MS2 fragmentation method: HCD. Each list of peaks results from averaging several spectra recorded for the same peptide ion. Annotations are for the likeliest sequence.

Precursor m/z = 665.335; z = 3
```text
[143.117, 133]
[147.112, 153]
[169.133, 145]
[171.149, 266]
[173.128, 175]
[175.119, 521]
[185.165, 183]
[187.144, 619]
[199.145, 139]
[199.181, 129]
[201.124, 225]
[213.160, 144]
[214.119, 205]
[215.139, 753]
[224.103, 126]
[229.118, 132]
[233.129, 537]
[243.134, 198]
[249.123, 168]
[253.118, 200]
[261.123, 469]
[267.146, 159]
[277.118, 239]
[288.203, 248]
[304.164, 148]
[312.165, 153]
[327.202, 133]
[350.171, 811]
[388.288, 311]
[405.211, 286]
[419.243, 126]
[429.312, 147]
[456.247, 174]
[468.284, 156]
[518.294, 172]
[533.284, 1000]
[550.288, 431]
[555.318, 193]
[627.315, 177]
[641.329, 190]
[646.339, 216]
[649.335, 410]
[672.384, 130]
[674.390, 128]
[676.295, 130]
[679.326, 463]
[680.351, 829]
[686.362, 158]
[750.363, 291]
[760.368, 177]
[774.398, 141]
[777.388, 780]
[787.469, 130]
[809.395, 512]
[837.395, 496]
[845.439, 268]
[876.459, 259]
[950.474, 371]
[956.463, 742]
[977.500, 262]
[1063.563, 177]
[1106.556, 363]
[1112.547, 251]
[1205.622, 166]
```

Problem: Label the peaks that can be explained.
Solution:
ion	m/z
y1 +R	175.119
y2 +E	304.164
y3 +T	405.211
y4 +L	518.294
y5 +M	649.335
y6 +Q	777.388
y7 +V	876.459
y8 +T	977.500
y9 +E	1106.556
y10 +V	1205.622
b2 +IE	243.134
b6	676.295
y6-NH3	760.368
a2	215.139

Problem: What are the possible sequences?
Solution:
1. IEGGEW(+3.99)LVETVQMLTER - very strong, 99%

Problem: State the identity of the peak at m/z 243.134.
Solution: The peak at m/z 243.134 is the ion b2, which here means the first 2 residues (IE), charge 1+.

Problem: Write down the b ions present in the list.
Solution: b2 and b6.

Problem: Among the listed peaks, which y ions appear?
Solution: y1, y2, y3, y4, y5, y6, y7, y8, y9 and y10.

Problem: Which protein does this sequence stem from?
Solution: 3-methyl-2-oxobutanoate hydroxymethyltransferase (panB, P31057), residues 113 to 129.